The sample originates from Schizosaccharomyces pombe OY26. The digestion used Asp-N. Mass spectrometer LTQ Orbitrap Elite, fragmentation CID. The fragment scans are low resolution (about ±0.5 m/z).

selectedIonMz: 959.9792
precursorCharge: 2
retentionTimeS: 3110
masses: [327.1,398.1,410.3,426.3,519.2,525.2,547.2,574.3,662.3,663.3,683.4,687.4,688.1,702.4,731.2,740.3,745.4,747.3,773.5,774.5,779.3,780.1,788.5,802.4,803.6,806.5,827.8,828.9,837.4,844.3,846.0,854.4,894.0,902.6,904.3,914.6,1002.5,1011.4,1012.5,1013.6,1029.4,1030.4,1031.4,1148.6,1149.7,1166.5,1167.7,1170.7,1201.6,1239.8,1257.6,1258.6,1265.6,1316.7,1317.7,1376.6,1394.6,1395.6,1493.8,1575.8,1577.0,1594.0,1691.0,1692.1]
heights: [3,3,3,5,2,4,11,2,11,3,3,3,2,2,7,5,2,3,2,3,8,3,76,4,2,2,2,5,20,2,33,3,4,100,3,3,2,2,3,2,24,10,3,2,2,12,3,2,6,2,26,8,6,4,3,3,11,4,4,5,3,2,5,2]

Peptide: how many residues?
Its length is 18 residues.

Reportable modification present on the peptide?
No reportable modification.

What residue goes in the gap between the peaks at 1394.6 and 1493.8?
The separation is 99.2, consistent with valine (V) at residue mass 99.1.

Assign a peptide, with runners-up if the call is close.
DPNVVHPETKAKGDSDPL
Match probability: 99%

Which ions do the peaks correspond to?
m/z 902.6: y17^2+
m/z 788.5: b15^2+
m/z 846.0: b16^2+
m/z 1257.6: y12
m/z 662.3: b6
m/z 1394.6: y13
m/z 1258.6: y12 13C
m/z 426.3: b4
m/z 802.4: y8
m/z 1395.6: y13 13C
m/z 1493.8: y14
m/z 525.2: b5
m/z 1316.7: b12
m/z 663.3: b6 13C
m/z 398.1: a4
m/z 327.1: b3
m/z 1376.6: y13-H2O
m/z 1317.7: b12 13C
m/z 1170.7: b11-H2O
m/z 803.6: y8 13C

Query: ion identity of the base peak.
You are looking at y17^2+ at m/z 902.6, which corresponds to the last 17 residues (PNVVHPETKAKGDSDPL), charge 2+.

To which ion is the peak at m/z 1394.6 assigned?
The m/z 1394.6 peak is y13, meaning the last 13 residues (HPETKAKGDSDPL), charge 1+.